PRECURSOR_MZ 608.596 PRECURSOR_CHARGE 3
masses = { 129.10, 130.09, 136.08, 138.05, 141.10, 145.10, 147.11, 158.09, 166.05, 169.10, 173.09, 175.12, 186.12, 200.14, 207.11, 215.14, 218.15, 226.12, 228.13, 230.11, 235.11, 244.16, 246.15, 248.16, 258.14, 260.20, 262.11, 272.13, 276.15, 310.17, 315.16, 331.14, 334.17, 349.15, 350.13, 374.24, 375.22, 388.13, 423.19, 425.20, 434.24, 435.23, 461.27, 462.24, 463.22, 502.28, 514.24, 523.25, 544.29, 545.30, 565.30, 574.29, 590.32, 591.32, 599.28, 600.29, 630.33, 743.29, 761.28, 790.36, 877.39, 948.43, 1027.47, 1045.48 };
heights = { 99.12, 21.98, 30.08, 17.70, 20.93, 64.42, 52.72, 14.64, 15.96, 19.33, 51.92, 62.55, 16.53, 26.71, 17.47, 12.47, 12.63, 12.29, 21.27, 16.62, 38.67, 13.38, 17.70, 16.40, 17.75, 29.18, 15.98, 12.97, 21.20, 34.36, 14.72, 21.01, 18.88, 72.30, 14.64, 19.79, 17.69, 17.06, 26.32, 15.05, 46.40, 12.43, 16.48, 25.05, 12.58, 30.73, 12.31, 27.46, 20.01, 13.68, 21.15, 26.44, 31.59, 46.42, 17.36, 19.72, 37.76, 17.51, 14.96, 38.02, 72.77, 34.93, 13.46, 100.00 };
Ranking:
1) TAGSSC[Carbamidomethyl]NTPASC[Carbamidomethyl]QQQAR (99%)
Modifications: carbamidomethylation on C6 and carbamidomethylation on C12
Calculated monoisotopic mass: 1822.7686 Da
Explained intensity: 34%
Bond coverage: 10 of 16
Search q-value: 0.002
From protein: Peptidoglycan recognition protein 1 (PGLYRP1, O75594)
Organism: Homo sapiens
Peptide ends: one end was not made by the enzyme
Order not fixed by the main ion series: T1-A2, S4-T8
Fragment assignments: y1 = 175.12, y2 = 246.15, y4 = 502.28, y5 = 630.33, y6 = 790.36, y7 = 877.39, y8 = 948.43, y9 = 1045.48, y9^2+ = 523.25, b2 = 173.09, b3 = 230.11, y1-17 = 158.09, y9-18 = 1027.47, y9-18^2+ = 514.24, b8-18 = 761.28, a2 = 145.10

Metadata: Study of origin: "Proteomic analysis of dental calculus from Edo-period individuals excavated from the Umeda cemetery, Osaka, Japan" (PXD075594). The sample under study is from Homo sapiens. Conditions of this sample: material: dental calculus (archaeological). The enzyme used for digestion was trypsin. Peptides were fragmented with HCD and the spectra were recorded on Q Exactive Plus.